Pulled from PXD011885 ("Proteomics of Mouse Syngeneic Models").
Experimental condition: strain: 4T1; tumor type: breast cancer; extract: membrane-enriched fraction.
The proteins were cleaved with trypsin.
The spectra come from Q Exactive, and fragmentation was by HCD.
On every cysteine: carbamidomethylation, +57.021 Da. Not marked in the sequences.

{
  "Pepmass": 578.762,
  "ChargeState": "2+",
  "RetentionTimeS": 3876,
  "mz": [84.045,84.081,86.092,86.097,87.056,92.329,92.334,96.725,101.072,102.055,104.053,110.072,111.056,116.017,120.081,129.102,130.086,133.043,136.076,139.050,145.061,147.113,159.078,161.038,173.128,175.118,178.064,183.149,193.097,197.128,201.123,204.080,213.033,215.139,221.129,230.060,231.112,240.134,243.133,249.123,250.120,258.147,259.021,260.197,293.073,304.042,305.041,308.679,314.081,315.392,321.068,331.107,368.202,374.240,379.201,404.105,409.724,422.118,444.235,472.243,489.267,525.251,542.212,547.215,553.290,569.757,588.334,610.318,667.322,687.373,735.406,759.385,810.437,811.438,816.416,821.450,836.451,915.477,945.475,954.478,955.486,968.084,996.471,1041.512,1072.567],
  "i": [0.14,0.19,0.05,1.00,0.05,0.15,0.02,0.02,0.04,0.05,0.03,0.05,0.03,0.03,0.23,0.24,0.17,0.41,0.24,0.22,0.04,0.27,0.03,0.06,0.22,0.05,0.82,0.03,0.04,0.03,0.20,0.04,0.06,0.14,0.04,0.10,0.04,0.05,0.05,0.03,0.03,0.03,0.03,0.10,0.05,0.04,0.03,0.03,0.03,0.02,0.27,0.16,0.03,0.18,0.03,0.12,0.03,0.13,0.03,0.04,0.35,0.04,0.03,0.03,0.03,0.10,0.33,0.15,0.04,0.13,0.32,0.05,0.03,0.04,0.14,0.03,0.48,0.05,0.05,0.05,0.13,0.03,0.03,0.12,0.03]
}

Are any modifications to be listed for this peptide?
Negative.

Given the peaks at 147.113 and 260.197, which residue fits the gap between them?
Gap 113.084: leucine or isoleucine (L/I), residue mass 113.084.

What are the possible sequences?
CCTFVDNLK [99%]

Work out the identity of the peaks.
Imm-L/I = 86.10, y7 = 836.45, a1 = 133.04, y4 = 489.27, y5 = 588.33, y6 = 735.41, y1 = 147.11, b2 = 321.07, y1-18 = 129.10, Imm-F = 120.08, Imm-K-17 = 84.08, y3 = 374.24, y1-17 = 130.09, b3 = 422.12, b3-18 = 404.11, y2 = 260.20, prec-18(2+) = 569.76, Imm-N = 87.06, a2 = 293.07, y4-17 = 472.24, TF-18 internal = 231.11, TF-28 internal = 221.13, y8 = 996.47, y6(2+) = 368.20, TF internal = 249.12, y7-18(2+) = 409.72

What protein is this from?
DNA segment, Chr 17, human D6S56E 5 (D17H6S56E-5, A0ABJ3HKP8), residues 544 to 552.

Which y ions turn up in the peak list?
y1, y2, y3, y4, y5, y6, y7 and y8.

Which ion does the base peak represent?
Ion Imm-L/I is the peak at m/z 86.097: the immonium ion of leucine or isoleucine.

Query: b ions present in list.
b2 and b3.